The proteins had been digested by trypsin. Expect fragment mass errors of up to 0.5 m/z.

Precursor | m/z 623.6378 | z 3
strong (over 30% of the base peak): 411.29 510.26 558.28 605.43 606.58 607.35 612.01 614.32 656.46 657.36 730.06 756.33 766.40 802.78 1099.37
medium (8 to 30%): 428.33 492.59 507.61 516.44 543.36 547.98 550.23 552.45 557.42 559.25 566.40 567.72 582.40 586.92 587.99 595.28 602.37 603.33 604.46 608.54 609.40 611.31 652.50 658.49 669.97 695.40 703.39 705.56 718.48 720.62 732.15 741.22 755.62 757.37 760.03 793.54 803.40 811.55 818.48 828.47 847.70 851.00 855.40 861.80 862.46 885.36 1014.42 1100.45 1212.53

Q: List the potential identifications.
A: TYFTNEVEDLVFYTK, high, 99%

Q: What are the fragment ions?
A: 411.29 is y_3; 428.33 is b_7 2+; 507.61 is y_8 2+; 550.23 is b_9 2+; 557.42 is y_9 2+; 558.28 is y_4; 559.25 is y_4 isotope; 606.58 is b_10 2+; 656.46 is b_11 2+; 730.06 is b_12 2+; 756.33 is b_6; 757.37 is b_6 isotope; 802.78 is y_13 2+; 811.55 is b_13 2+; 855.40 is b_7; 861.80 is b_14 2+; 885.36 is y_7; 1014.42 is y_8; 1099.37 is b_9; 1100.45 is b_9 isotope; 1212.53 is b_10